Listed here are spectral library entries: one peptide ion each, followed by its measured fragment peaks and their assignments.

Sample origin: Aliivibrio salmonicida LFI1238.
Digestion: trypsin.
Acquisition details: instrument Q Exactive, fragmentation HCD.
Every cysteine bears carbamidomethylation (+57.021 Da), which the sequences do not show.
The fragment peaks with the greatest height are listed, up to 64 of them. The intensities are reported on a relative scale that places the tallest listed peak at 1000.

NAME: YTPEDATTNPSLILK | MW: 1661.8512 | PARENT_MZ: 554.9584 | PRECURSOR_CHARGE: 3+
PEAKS
670.4495:1000 = y6, 192.1019:984,
237.1234:953 = a2, 136.0758:786 = Y immonium,
342.1296:565 = int PED, 129.1024:531 = y1-18,
265.1183:431 = b2, 199.1806:417,
147.1128:393 = y1, 120.0810:360,
335.7286:340 = y6^2+, 227.1026:331,
203.1213:299, 199.1078:297,
298.1760:290 = int PSL, 496.2038:290,
413.1664:274 = int PEDA, 260.1968:273 = y2,
215.1391:261, 411.2604:227 = int PSLI,
175.1190:227, 130.0864:219 = y1-17,
197.1286:213, 685.3875:187,
375.7233:180, 784.4917:177 = y7,
383.2650:164, 280.1655:161 = int PSL-18,
227.1753:156, 201.1234:150,
157.1336:147, 573.3974:146 = y5,
159.0917:145, 185.0921:139,
167.0816:136, 579.2403:135,
829.4055:132, 881.4169:130,
514.2145:125 = int PEDAT, 185.1285:124,
885.5417:122 = y8, 216.0980:121,
290.1238:120, 373.2812:119 = y3,
129.0661:119, 202.0863:114,
158.0999:110, 231.1161:110,
880.4156:108, 173.1285:106,
869.5084:102, 524.3451:95 = int PSLIL,
233.1648:94, 490.2628:94,
753.3588:93, 297.1560:92,
229.1182:92, 486.3654:91 = y4,
503.7876:91, 752.3551:86,
473.2826:86, 186.1240:84,
306.1083:83, 185.1649:82
$$$$
Reliability: firm, 99%

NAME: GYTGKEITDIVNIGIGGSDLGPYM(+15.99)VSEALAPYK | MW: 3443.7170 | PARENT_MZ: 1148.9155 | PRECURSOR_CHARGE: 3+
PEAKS
407.2286:1000 = y3, 478.2661:399 = y4,
1078.5411:265 = b10, 1441.7030:251 = y13,
965.4562:246 = b9, 878.4609:246 = y8,
1177.6118:190 = b11, 1377.7069:174 = y13-64,
1384.6825:173 = y12, 261.1233:171 = int PY,
310.1759:159 = y2, 749.3828:156 = b7,
1291.6537:145 = b12, 977.5304:135 = y9,
285.1555:129 = int NIG, 408.1591:127 = int PYM(+15.99),
662.3876:123 = y6, 1320.6847:114 = y12-64,
1404.7379:112 = b13, 636.2981:109 = b6,
487.2148:95, 1124.5643:81 = y10,
692.8442:81 = y12^2+, 1870.8901:78 = y18,
317.1091:76 = int GGSD, 591.3506:74 = y5,
430.1932:71, 1602.7937:70,
1060.5520:69, 469.2050:68,
330.1654:67 = int ITD, 850.4334:66 = b8,
1462.7622:66 = b14 isotope, 1461.7671:58 = b14,
299.0983:57, 791.4307:57 = y7,
1554.7859:56 = y14, 582.2888:56,
1442.2712:55, 1806.8960:55 = y18-64,
1035.4764:55, 327.2025:54 = int IVN,
500.2485:53, 600.3012:51,
318.1449:51 = int GPY, 507.2261:50 = int PYM(+15.99)V,
731.3760:50 = b14^2+, 947.4423:49 = b9-18,
507.2574:49 = b5, 290.1860:48,
474.2278:48 = b9-18^2+, 722.3549:47,
721.8558:46, 389.2179:45 = y3-18,
384.1879:43, 1280.7450:43,
618.2864:42 = b6-18, 288.1186:42 = int SEA,
287.1713:42 = int TGK, 721.3464:42,
745.3719:42, 964.4423:41,
644.3221:41 = y11^2+, 1033.5284:41
$$$$
Reliability: firm, 99%

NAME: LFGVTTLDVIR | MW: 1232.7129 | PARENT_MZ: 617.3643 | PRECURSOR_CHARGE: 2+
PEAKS
86.0970:1000 = L/I immonium, 120.0810:763 = F immonium,
233.1648:492 = a2, 817.4771:219 = y7,
261.1597:202 = b2, 318.1811:196 = b3,
129.1024:187 = int GV-28, 973.5682:178 = y9,
175.1190:144 = y1, 136.0758:127,
110.0716:91, 147.1128:79,
201.1234:76 = int VT, 102.0554:75,
716.4291:75 = y6, 387.2711:72 = y3,
187.1442:70 = int TL-28, 215.1391:59 = int TL,
143.1179:55, 130.0864:48,
199.1805:47, 130.0652:47,
229.1181:45 = int LD, 205.0973:45 = int FG,
389.2549:43, 171.1129:43,
615.3812:43 = y5, 101.0713:42,
173.1283:42 = int VT-28, 185.1285:40,
159.0916:39, 157.1335:39,
502.2988:39 = y4, 87.0558:35,
197.1287:34 = int TL-18, 185.1648:34 = int VI-28,
183.1492:30, 207.1132:30,
258.1447:28 = int GVT, 211.1442:28,
104.0532:27, 288.2031:27 = y2,
183.1132:25 = int VT-18, 593.2912:24,
92.1739:24, 227.1751:23,
240.1339:23 = int GVT-18, 170.0597:21,
158.0923:21 = y1-17, 916.5488:21 = y8,
185.0920:20 = int TT-18, 971.4989:20,
115.0869:20, 187.0714:19,
304.1652:19 = int FGV, 213.1599:18 = int VI,
88.0399:18 = D immonium, 169.1335:18,
157.0972:17 = int GV, 155.0815:17,
141.1023:17, 203.1026:17 = int TT,
199.1077:16, 235.1078:16
$$$$
Reliability: firm, 99%

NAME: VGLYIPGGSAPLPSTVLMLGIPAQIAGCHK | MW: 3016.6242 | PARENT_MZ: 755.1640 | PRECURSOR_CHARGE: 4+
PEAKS
981.4926:1000 = y9, 491.2501:406 = y9^2+,
1151.5975:233 = y11, 433.2442:227 = b4,
546.3285:214 = b5, 270.1808:203 = b3,
572.2607:188 = y5, 334.1757:181 = int GLY,
297.1554:178 = int PAQ, 268.1288:157 = int PST-18,
580.3082:155, 685.3438:153 = y6,
518.3333:149 = a5, 447.2599:148 = int GLYI,
405.2492:146 = a4, 915.4924:145 = b10,
352.1611:142, 501.2238:140 = y4,
370.1717:131 = int PGGSA, 302.1528:125 = int MLG,
1264.6824:99 = y12, 498.2925:95 = int PSTVL,
562.2977:93, 245.1314:93 = int LM,
250.1184:86, 415.2368:82 = b4-18,
249.1593:82 = int LY-28, 1125.6318:82 = b12,
217.1367:81 = int LM-28, 629.3325:76 = int PSTVLM,
367.1970:76, 799.4384:74,
281.1240:73, 385.2076:71 = int PSTV,
211.1440:70 = int IP, 884.4421:68 = y8,
387.2417:67, 813.4035:65 = y7,
338.2431:64, 796.3754:64 = y7-17,
225.1594:64, 212.1028:64 = int PGG,
964.5040:62, 1111.6033:62,
947.5046:59, 847.4288:59,
880.4596:58, 501.3039:57,
286.1393:57 = int PST, 576.3016:56 = y11^2+,
284.1718:55 = y2, 1094.5762:55 = y10,
1077.5940:54, 277.1542:54 = int LY,
946.4995:53, 1395.7264:53 = y13,
552.3138:53, 299.1345:51 = int PGGS,
853.3941:50, 410.2397:50 = int IPAQ,
963.4788:49, 835.3853:49,
632.8461:47 = y12^2+, 285.1552:47
$$$$
Reliability: firm, 99%